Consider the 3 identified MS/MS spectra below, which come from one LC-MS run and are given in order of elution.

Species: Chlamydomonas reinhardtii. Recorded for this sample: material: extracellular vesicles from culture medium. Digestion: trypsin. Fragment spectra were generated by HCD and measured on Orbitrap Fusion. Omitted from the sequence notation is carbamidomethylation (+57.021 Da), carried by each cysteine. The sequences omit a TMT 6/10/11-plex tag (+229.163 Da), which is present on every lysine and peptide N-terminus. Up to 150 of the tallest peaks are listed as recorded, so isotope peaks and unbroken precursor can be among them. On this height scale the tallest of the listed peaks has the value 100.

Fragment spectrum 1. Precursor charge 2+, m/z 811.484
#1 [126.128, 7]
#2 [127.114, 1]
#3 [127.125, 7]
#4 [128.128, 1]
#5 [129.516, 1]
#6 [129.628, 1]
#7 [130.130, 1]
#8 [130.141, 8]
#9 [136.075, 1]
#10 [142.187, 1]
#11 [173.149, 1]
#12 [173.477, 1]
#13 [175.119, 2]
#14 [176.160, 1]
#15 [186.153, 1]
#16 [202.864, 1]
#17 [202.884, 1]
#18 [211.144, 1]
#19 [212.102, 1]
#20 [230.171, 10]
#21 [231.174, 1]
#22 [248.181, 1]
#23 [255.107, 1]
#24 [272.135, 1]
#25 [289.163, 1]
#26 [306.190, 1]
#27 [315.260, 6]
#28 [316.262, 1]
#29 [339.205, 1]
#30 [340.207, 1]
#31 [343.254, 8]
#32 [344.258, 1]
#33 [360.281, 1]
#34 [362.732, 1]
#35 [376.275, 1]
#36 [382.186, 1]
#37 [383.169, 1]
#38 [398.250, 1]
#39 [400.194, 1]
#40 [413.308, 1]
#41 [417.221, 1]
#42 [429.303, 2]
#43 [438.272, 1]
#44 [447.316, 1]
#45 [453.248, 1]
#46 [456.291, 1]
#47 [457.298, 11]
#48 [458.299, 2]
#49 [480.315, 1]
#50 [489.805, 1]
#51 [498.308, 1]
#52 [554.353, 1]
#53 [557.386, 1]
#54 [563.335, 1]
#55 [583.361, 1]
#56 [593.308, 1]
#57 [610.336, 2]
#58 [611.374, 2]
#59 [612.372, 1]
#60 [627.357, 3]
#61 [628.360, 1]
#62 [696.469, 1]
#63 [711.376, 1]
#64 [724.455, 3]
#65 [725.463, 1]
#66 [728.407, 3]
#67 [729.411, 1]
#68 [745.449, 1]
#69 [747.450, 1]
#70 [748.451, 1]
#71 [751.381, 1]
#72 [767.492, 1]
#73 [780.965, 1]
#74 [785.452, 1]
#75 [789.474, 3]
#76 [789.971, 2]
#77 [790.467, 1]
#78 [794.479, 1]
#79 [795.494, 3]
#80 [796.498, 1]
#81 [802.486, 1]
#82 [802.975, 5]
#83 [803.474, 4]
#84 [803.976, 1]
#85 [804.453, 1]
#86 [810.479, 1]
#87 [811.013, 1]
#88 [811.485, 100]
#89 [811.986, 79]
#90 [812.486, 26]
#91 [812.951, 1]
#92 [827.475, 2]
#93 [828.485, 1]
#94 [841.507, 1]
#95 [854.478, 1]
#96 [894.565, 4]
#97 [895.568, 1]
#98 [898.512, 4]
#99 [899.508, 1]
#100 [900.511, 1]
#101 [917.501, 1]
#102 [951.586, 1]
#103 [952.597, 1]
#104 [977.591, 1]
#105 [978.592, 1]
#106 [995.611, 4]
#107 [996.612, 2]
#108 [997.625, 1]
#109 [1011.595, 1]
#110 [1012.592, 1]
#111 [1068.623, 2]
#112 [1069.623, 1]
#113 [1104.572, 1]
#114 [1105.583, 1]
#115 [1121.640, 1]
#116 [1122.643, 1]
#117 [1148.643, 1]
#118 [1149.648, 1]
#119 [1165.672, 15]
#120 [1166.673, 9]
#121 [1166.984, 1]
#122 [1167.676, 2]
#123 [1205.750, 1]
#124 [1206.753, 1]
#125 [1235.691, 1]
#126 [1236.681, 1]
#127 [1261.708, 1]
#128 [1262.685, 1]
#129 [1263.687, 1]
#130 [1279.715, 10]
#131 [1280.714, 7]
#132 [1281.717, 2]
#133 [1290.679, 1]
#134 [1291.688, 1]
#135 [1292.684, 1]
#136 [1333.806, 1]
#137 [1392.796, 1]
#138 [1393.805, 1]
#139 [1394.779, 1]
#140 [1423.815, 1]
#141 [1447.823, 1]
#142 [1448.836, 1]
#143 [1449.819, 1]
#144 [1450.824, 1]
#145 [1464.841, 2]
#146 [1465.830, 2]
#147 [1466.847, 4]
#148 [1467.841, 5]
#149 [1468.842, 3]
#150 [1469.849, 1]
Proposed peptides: {"INPGLAVTPLQNR": "firm"}
Marked peaks:
reporter	126.13
reporter	127.13
reporter	128.13
reporter	130.13
reporter	130.14
y1+	175.12
int PL	211.14
int NP	212.10
intact tag	230.17
intact tag isotope	231.17
y2-NH3+	272.14
y2+	289.16
a1+	315.26
a1+ isotope	316.26
int PLQ	339.21
int PLQ isotope	340.21
b1+	343.25
b1+ isotope	344.26
y3-NH3+	400.19
y3+	417.22
a2+	429.30
int PGLAV	438.27
int PLQN	453.25
b2+	457.30
b2+ isotope	458.30
b3+	554.35
y5-NH3+	610.34
b4+	611.37
y5+	627.36
y5+ isotope	628.36
y6-NH3+	711.38
b5+	724.46
b5+ isotope	725.46
y6+	728.41
y6+ isotope	729.41
b6+	795.49
b6+ isotope	796.50
parent-H2O++	802.49
parent-NH3++	802.98
parent-NH3++ isotope	803.47
parent-NH3++ 2nd isotope	803.98
parent++	811.49
parent++ isotope	811.99
parent++ 2nd isotope	812.49
y7+	827.48
y7+ isotope	828.49
b7+	894.57
b7+ isotope	895.57
y8+	898.51
y8+ isotope	899.51
y8+ 2nd isotope	900.51
b8-H2O+	977.59
b8-H2O+ isotope	978.59
b8+	995.61
b8+ isotope	996.61
y9+	1011.60
y9+ isotope	1012.59
y10+	1068.62
y10+ isotope	1069.62
y11-NH3+	1148.64
y11-NH3+ isotope	1149.65
y11+	1165.67
y11+ isotope	1166.67
y11+ 2nd isotope	1167.68
b10+	1205.75
b10+ isotope	1206.75
y12-H2O+	1261.71
y12-NH3+	1262.69
y12-NH3+ isotope	1263.69
y12+	1279.72
y12+ isotope	1280.71
y12+ 2nd isotope	1281.72
b11+	1333.81

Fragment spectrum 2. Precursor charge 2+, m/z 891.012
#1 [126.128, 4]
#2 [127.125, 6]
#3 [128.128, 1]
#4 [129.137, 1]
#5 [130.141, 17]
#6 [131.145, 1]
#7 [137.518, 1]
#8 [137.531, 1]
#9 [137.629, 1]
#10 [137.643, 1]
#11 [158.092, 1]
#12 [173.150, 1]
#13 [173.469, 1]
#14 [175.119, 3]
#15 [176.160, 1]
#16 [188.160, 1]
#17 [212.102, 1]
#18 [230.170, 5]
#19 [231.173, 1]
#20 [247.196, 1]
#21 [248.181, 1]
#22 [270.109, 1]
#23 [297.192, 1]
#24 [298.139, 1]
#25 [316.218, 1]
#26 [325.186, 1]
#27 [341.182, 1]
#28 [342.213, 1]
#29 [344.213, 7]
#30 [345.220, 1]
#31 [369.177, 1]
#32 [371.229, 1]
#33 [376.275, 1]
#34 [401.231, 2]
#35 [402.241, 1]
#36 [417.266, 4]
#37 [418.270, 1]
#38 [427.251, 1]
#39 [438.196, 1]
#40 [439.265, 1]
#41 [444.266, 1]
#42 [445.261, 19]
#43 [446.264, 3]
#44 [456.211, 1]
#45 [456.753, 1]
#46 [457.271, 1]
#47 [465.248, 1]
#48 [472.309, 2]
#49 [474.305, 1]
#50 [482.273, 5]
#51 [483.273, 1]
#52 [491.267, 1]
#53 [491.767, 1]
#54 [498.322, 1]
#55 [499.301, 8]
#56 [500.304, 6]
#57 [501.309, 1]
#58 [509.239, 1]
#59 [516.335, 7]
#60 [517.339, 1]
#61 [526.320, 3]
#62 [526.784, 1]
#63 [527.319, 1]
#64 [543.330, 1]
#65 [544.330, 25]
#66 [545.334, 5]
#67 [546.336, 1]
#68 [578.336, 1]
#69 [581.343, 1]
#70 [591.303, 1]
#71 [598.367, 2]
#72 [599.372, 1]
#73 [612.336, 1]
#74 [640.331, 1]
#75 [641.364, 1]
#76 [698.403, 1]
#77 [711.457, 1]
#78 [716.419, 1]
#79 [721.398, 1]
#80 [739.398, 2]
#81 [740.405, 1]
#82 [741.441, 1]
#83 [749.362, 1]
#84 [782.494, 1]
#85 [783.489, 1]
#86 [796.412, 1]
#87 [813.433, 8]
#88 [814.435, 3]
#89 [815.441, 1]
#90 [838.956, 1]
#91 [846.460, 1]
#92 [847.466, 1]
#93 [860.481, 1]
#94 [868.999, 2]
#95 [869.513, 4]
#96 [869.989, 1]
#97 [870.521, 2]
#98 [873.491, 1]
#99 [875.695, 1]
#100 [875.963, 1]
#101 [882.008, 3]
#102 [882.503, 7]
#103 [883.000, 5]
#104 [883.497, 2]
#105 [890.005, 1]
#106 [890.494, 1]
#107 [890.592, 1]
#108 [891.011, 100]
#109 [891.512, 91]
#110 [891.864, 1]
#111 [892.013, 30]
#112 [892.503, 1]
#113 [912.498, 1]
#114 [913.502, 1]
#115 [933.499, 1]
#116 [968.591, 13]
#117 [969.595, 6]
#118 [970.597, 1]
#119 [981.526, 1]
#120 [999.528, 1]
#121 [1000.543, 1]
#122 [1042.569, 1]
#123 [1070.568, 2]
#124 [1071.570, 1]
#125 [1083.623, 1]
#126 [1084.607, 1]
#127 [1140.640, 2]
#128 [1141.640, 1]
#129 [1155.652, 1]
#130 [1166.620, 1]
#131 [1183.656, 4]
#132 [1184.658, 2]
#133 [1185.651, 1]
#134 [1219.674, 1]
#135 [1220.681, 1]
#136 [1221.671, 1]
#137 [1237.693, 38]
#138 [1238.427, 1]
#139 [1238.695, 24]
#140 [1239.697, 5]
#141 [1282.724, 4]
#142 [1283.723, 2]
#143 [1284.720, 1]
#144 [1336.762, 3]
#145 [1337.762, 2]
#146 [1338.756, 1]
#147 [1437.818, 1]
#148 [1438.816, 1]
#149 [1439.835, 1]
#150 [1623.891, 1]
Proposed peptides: {"NTVPGDVSALVPGGLR": "firm"}
Marked peaks:
reporter	126.13
reporter	127.13
reporter	128.13
reporter	129.14
reporter	130.14
reporter	131.15
y1-NH3+	158.09
y1+	175.12
int PGG	212.10
intact tag	230.17
intact tag isotope	231.17
int PGD	270.11
a1+	316.22
int PGGL	325.19
b1+	344.21
b1+ isotope	345.22
int VPGD	369.18
int VSAL	371.23
y4+	402.24
a2+	417.27
a2+ isotope	418.27
b2-H2O+	427.25
b2+	445.26
b2+ isotope	446.26
int PGDVS	456.21
y5-NH3+	482.27
y5-NH3+ isotope	483.27
y5+	499.30
a3+	516.34
a3+ isotope	517.34
b3-H2O+	526.32
b3-H2O+ isotope	527.32
b3+	544.33
b3+ isotope	545.33
b3+ 2nd isotope	546.34
y6-NH3+	581.34
y6+	598.37
y6+ isotope	599.37
b5+	698.40
y7+	711.46
y8+	782.49
b6-NH3+	796.41
b6+	813.43
b6+ isotope	814.44
b6+ 2nd isotope	815.44
y9+	869.51
y9+ isotope	870.52
parent-H2O++	882.01
parent-NH3++	882.50
parent-NH3++ isotope	883.00
parent-NH3++ 2nd isotope	883.50
parent++	891.01
parent++ isotope	891.51
parent++ 2nd isotope	892.01
b7+	912.50
b7+ isotope	913.50
y10+	968.59
y10+ isotope	969.60
y10+ 2nd isotope	970.60
b8-H2O+	981.53
b8+	999.53
a9+	1042.57
b9+	1070.57
b9+ isotope	1071.57
y11+	1083.62
y12+	1140.64
y12+ isotope	1141.64
a10+	1155.65
b10-NH3+	1166.62
b10+	1183.66
b10+ isotope	1184.66
b10+ 2nd isotope	1185.65
y13-H2O+	1219.67
y13+	1237.69
y13+ isotope	1238.70
y13+ 2nd isotope	1239.70
b11+	1282.72
b11+ isotope	1283.72
b11+ 2nd isotope	1284.72
y14+	1336.76
y14+ isotope	1337.76
y14+ 2nd isotope	1338.76
y15+	1437.82
y15+ isotope	1438.82

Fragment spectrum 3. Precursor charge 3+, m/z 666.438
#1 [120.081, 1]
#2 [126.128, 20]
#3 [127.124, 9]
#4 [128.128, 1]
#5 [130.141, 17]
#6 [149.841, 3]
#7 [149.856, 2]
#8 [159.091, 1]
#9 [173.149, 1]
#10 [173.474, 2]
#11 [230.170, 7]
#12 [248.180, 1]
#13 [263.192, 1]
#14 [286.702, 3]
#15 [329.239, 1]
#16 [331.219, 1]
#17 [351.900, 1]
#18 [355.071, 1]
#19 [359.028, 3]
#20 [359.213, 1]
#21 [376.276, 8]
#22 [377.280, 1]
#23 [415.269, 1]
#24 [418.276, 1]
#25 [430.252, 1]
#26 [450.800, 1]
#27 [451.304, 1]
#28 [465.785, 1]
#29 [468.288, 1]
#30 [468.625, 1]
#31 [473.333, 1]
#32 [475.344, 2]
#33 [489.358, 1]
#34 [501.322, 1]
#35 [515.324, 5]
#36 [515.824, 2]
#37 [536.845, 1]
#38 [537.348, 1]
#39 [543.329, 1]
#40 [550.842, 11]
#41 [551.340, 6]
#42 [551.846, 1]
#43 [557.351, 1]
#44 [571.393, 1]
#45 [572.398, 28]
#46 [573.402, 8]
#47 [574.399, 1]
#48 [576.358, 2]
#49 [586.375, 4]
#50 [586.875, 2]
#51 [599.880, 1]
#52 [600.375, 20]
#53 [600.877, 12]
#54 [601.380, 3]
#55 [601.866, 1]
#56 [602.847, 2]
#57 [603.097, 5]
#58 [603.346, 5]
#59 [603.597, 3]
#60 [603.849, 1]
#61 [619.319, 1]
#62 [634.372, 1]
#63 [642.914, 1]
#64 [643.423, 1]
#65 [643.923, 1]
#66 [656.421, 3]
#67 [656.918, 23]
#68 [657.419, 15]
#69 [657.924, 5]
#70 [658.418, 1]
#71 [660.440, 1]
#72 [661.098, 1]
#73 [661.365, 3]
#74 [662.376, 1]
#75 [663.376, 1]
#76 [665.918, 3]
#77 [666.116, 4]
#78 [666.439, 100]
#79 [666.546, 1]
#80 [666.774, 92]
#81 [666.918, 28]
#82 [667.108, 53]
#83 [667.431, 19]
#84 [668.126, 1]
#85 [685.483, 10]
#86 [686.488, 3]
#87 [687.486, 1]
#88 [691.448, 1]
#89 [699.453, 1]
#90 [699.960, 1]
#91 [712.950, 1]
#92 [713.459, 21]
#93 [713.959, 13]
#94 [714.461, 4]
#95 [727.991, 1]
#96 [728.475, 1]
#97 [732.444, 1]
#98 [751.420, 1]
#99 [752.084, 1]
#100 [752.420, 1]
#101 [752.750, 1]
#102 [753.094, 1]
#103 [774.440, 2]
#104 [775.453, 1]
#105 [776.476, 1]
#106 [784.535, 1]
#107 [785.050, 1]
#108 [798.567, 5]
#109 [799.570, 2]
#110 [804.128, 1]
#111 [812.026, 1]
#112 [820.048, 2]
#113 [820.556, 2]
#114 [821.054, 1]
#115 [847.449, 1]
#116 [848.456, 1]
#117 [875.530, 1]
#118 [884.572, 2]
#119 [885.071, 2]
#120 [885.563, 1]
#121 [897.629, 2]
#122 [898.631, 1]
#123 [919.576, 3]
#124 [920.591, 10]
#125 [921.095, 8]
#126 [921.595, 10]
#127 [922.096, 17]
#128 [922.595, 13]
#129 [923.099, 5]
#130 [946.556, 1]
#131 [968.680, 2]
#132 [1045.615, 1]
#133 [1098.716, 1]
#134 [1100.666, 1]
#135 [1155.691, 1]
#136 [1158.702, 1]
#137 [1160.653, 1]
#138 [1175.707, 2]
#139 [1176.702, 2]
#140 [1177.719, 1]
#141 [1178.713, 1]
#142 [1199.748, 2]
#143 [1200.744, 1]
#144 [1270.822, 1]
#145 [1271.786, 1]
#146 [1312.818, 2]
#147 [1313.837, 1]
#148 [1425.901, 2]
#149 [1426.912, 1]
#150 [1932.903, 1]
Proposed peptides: {"EALKEAVILPVK": "firm"}
Marked peaks:
reporter	126.13
reporter	127.12
reporter	128.13
reporter	130.14
intact tag	230.17
y3++	286.70
a1+	331.22
b1+	359.21
y1+	376.28
y1+ isotope	377.28
b2+	430.25
b4++	450.80
b4++ isotope	451.30
y2+	475.34
b5++	515.32
b5++ isotope	515.82
b3+	543.33
b6++	550.84
b6++ isotope	551.34
b6++ 2nd isotope	551.85
y3+	572.40
y3+ isotope	573.40
b7++	600.38
b7++ isotope	600.88
b7++ 2nd isotope	601.38
b8++	656.92
b8++ isotope	657.42
b8++ 2nd isotope	657.92
parent-H2O+++	660.44
parent+++	666.44
parent+++ isotope	666.77
parent+++ 2nd isotope	667.11
y4+	685.48
y4+ isotope	686.49
y4+ 2nd isotope	687.49
b9++	713.46
b9++ isotope	713.96
b9++ 2nd isotope	714.46
y9++	727.99
y10++	784.54
y5+	798.57
y5+ isotope	799.57
y11++	820.05
y11++ isotope	820.56
y11++ 2nd isotope	821.05
y6+	897.63
y6+ isotope	898.63
y7+	968.68
b6+	1100.67
b7+	1199.75
b7+ isotope	1200.74
b8+	1312.82
b9+	1425.90
b9+ isotope	1426.91